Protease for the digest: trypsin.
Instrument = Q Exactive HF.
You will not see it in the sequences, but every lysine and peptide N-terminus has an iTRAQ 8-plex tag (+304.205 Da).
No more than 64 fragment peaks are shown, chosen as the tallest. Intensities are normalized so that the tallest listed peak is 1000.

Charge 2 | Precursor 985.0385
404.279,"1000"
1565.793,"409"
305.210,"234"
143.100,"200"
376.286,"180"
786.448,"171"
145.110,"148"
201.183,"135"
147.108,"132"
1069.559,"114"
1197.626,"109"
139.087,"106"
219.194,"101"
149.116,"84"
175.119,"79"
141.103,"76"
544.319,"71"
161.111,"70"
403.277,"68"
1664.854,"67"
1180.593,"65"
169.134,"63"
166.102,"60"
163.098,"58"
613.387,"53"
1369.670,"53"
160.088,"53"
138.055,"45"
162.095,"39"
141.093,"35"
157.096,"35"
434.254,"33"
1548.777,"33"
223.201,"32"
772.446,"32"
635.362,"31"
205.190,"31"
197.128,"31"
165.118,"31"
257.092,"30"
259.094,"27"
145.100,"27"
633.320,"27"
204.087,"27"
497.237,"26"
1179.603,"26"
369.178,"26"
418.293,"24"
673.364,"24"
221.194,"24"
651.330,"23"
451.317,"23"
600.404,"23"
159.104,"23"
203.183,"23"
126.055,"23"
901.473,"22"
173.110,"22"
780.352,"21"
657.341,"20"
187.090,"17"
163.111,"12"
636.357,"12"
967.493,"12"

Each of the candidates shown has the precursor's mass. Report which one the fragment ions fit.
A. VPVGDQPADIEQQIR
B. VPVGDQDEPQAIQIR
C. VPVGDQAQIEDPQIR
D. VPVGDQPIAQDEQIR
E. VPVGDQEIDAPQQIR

The answer is A. Matched ions (b and y): 12 for A, 8 for B, 8 for C, 8 for D and 9 for E.

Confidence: high
Peak assignments: y1 = 175.119, y4 = 544.319, y5 = 673.364, y6 = 786.448, y7 = 901.473, y9 = 1069.559, y10 = 1197.626, y12 = 1369.670, y14 = 1565.793, b1 = 404.279, b3 = 600.404, b5 = 772.446, y10-18 = 1179.603, y10-17 = 1180.593, y14-17 = 1548.777, b13-17 = 1664.854, a1 = 376.286, VG internal = 157.096, PV-28 internal = 169.134, PV internal = 197.128, PVGD internal = 369.178, PVGDQ internal = 497.237, tag ion = 305.210